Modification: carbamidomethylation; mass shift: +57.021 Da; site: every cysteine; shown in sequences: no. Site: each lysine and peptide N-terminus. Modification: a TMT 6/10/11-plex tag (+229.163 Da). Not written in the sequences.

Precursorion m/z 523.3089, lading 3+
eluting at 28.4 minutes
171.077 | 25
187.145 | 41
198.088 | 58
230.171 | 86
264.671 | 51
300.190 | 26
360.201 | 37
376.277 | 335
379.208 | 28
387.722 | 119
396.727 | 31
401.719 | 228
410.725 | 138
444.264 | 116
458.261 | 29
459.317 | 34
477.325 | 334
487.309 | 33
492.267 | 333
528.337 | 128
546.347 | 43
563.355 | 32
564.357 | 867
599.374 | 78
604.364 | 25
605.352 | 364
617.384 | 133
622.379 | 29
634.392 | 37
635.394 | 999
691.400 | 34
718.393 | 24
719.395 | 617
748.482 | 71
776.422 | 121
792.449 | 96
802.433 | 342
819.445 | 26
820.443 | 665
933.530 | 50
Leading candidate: FDLNTLASTK (prob. 99%)
Chemical formula: C65[13C]8H120N14[15N]2O21
Theoretical neutral mass: 1566.9023 Da
Error: +1.6 ppm
Share of listed intensity explained: 79%
Taxon: Chlamydomonas reinhardtii
Fragment annotation: 376.277 y1 | 477.325 y2 | 564.357 y3 | 635.394 y4 | 748.482 y5 | 492.267 b2 | 605.352 b3 | 719.395 b4 | 820.443 b5 | 933.530 b6 | 459.317 y2-H2O | 546.347 y3-H2O | 617.384 y4-H2O | 802.433 b5-H2O | 691.400 a4 | 792.449 a5 | 230.171 intact tag

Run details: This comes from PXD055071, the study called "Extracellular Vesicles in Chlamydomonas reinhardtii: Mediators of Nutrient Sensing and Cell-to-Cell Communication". Sample origin: Chlamydomonas reinhardtii. Experimental condition: material: extracellular vesicles from culture medium. The protease used was trypsin. Spectra were recorded on Orbitrap Fusion using HCD fragmentation.